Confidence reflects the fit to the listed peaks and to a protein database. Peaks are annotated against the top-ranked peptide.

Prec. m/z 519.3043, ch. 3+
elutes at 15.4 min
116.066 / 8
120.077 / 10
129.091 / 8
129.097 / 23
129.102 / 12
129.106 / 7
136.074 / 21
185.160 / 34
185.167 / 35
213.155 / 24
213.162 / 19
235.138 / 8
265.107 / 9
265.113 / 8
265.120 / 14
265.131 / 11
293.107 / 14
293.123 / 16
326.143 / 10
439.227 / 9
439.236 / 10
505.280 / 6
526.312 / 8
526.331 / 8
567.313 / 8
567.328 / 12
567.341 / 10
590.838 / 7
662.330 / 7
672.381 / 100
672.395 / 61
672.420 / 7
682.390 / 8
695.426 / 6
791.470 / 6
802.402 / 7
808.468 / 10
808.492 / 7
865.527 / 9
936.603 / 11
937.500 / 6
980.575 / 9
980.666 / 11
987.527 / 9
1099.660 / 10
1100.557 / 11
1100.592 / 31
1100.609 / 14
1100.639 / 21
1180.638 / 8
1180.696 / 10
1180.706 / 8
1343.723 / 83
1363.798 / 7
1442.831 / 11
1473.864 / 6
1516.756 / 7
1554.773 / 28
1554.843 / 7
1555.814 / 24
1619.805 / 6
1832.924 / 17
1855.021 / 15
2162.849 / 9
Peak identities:
y1: 116.066
imm Y: 136.074
a2: 185.167
b2: 213.162
int. PNN: 326.143
int. PNNL: 439.227
b4: 505.280
y10++: 526.312
int. PNNLK: 567.328
y11++: 590.838
y12++: 672.381
y6: 682.390
y9: 980.575
y11: 1180.696
y12: 1343.723
y13: 1442.831
Possible identities:
1) LVYEAGLKPNNLKP (high, 99%)
Formula: C72H118N18O20; Precursor error: +9.0 ppm; Intensity explained: 36%; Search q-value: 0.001; Neutral mass: 1554.891 Da; Stretches of unproven order: G6-K8, P9-K13

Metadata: Origin (species): Homo sapiens. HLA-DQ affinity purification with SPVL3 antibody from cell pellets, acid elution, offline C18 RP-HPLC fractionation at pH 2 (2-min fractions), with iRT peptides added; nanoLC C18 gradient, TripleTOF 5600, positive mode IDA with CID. Sample conditions: run type: fraction series; strain: IHW09075; material: HLA-homozygous B lymphoblastoid cells; medium: RPMI with 15% fetal bovine serum and sodium pyruvate; extract: HLA-DQ-bound peptides (SPVL3 antibody affinity eluate); fraction: RP-HPLC fraction 20. The peptides were measured without protease digestion. Instrument for these spectra: TripleTOF 5600.